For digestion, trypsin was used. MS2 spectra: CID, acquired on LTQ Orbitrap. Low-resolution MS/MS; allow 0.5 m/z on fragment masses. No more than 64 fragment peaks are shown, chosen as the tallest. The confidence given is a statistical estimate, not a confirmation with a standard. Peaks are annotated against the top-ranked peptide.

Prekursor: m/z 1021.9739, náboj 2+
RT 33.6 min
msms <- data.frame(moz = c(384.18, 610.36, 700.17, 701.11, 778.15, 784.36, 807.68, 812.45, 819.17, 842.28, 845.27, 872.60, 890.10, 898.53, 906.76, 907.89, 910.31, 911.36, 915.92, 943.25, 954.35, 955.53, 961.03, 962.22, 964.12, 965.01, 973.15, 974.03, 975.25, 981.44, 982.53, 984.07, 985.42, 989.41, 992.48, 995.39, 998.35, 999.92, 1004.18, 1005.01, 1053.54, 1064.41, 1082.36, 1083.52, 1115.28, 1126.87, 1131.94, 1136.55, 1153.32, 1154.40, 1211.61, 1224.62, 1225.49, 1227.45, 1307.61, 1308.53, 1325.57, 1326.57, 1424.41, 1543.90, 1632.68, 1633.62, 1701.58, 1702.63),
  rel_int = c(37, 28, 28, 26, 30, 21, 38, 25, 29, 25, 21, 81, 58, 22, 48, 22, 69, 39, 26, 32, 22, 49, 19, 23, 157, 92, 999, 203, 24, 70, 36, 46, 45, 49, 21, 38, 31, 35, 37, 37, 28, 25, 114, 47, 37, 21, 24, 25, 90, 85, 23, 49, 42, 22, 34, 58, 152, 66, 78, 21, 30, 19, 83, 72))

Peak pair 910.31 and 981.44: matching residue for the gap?
Spacing 71.13 -> alanine (A), residue mass 71.04.

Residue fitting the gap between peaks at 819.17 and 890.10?
Subtraction gives 70.93, which matches the residue mass of alanine (A) (71.04).

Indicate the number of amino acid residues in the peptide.
A total of 20 residues.

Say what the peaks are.
384.18: y4-H3PO4
610.36: y5
700.17: b7-H2O
812.45: y8-H3PO4
819.17: b8
842.28: y17++
890.10: b9
906.76: y18++
910.31: y8
911.36: y8 13C
943.25: b10-H2O
964.12: y9-NH3
965.01: y9-NH3 13C
973.15: prec-H3PO4++
981.44: y9
982.53: y9 13C
1064.41: y10-H2O
1082.36: y10
1083.52: y10 13C
1115.28: b12-H2O
1136.55: y11-NH3
1153.32: y11
1224.62: y12
1225.49: y12 13C
1227.45: y13-H3PO4
1307.61: y13-H2O
1308.53: y13-NH3
1325.57: y13
1632.68: b17
1633.62: b17 13C
1701.58: b18-H3PO4
1702.63: b18-H3PO4 13C

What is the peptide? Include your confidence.
TEEAGMVTAATASNVKAS[Phospho]PK
Chance of being right: 0.98
Alternative assignments: none found

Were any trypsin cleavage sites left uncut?
The chain stayed uncut after K16, which makes 1.

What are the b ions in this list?
b8, b9 and b17.

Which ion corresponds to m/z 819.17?
Peak m/z 819.17 -> b8: the first 8 residues (TEEAGMVT), charge 1+.

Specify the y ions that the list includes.
y5, y8, y9, y10, y11, y12, y13, y17 and y18.